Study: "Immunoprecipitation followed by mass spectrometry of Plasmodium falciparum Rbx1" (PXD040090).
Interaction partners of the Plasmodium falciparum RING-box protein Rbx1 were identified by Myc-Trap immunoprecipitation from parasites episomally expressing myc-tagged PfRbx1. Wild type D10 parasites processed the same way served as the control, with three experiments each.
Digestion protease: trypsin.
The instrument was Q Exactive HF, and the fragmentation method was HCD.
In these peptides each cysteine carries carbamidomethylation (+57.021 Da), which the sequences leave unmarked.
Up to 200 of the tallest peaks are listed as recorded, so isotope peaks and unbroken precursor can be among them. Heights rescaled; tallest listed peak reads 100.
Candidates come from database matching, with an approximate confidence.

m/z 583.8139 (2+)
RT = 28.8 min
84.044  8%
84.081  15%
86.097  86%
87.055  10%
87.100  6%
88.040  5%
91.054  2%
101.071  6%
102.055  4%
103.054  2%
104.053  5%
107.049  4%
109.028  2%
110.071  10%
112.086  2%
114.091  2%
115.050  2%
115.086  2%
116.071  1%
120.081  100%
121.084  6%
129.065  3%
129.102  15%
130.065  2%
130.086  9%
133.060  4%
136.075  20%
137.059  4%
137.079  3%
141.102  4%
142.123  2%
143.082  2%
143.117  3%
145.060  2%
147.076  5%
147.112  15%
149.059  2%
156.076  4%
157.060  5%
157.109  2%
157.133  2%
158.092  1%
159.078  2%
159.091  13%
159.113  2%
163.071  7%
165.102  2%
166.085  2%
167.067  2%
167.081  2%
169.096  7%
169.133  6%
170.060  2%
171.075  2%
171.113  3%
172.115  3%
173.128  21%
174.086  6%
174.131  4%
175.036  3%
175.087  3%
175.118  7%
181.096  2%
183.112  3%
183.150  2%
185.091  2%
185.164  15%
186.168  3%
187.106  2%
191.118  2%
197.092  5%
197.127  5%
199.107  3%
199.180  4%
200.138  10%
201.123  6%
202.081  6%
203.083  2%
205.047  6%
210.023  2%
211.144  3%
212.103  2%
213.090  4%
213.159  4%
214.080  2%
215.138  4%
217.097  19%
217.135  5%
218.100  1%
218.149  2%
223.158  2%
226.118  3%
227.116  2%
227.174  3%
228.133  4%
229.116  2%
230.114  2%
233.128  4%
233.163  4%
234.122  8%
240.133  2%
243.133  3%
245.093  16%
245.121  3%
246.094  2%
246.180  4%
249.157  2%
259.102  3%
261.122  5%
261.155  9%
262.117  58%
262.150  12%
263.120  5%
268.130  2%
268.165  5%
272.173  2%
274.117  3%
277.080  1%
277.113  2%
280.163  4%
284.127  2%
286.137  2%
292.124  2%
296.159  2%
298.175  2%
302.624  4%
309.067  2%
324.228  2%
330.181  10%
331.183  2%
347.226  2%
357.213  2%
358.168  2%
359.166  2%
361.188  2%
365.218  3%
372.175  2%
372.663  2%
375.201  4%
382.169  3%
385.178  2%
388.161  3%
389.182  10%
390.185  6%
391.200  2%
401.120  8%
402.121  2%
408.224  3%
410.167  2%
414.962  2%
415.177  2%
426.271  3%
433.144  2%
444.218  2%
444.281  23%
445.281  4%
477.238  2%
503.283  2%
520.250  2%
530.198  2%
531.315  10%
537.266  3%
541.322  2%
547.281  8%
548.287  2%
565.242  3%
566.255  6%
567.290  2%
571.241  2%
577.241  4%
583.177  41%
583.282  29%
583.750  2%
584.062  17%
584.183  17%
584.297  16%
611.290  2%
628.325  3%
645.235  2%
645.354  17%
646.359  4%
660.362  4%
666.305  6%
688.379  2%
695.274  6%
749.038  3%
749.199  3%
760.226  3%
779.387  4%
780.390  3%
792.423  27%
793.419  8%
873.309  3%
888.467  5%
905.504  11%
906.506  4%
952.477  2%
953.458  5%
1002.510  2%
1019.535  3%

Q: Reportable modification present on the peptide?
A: Negative.

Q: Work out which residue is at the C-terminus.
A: Lysine [K].

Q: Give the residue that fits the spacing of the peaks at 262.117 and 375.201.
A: It works out to 113.084, which fits leucine or isoleucine (L/I) (residue mass 113.084).

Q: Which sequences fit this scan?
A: FNIFNSPTVK
Confidence: 99%

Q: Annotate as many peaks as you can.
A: 84.081 [K-NH3 immonium]; 86.097 [L/I immonium]; 87.055 [N immonium]; 87.100 [L/I immonium iso1]; 120.081 [F immonium]; 121.084 [F immonium iso1]; 129.102 [y1-H2O]; 130.086 [y1-NH3]; 147.112 [y1]; 167.081 [internal SP-H2O]; 171.113 [internal PT-CO]; 173.128 [internal TV-CO]; 174.086 [internal NS-CO]; 174.131 [internal TV-CO iso1]; 181.096 [internal PT-H2O]; 183.112 [internal TV-H2O]; 185.091 [internal SP]; 199.107 [internal PT]; 200.138 [internal NI-CO]; 201.123 [internal TV]; 202.081 [internal NS]; 203.083 [internal NS iso1]; 228.133 [internal NI]; 234.122 [a2]; 245.093 [b2-NH3]; 246.094 [b2-NH3 iso1]; 246.180 [y2]; 262.117 [b2]; 263.120 [b2 iso1]; 268.130 [internal SPT-H2O]; 280.163 [internal PTV-H2O]; 286.137 [internal SPT]; 298.175 [internal PTV]; 347.226 [y3]; 375.201 [b3]; 426.271 [y4-H2O]; 444.281 [y4]; 445.281 [y4 iso1]; 531.315 [y5]; 628.325 [y6-NH3]; 645.354 [y6]; 646.359 [y6 iso1]; 792.423 [y7]; 793.419 [y7 iso1]; 905.504 [y8]; 906.506 [y8 iso1]